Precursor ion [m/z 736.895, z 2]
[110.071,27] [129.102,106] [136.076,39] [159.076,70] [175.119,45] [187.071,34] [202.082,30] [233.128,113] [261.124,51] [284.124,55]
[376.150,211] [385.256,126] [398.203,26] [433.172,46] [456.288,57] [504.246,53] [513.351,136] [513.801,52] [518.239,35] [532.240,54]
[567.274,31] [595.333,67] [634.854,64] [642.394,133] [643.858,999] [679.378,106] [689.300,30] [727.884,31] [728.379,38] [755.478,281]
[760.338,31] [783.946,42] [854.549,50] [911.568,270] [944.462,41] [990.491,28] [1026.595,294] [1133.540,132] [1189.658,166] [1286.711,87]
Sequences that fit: {"DAPYDGVLEKPLR": "99%"}
Elemental formula: C66H105N17O21
Matched intensity: 86%
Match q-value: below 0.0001
Protein: beta-galactosidase (Amuc_0824, B2UQC2)
Position in protein: 334-346
Taxon: Akkermansia muciniphila
Measured neutral mass: 1471.775 Da
Residues the ladder does not order: P11-L12
Peak annotations: 136.08 (imm Y) | 159.08 (a2) | 175.12 (y1) | 187.07 (b2) | 233.13 (int(PY-CO)) | 261.12 (int(PY)) | 284.12 (b3) | 376.15 (int(PYD)) | 385.26 (y3) | 433.17 (int(PYDG)) | 456.29 (y8++) | 513.35 (y4) | 513.80 (y9++) | 532.24 (int(PYDGV)) | 595.33 (y10++) | 634.85 (y11-H2O++) | 642.39 (y5) | 643.86 (y11++) | 679.38 (y12++) | 727.88 (precursor-H2O++) | 728.38 (precursor-NH3++) | 755.48 (y6) | 854.55 (y7) | 911.57 (y8) | 1026.60 (y9) | 1189.66 (y10) | 1286.71 (y11)

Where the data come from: Sample origin: Akkermansia muciniphila ATCC BAA-835. Experimental condition: strain: MucT (ATCC BAA-835); material: cells; medium: basal medium; treatment: vehicle control; time: 12 h. The peptides come from proteins digested with trypsin. MS2 spectra: HCD, acquired on Orbitrap Exploris 480.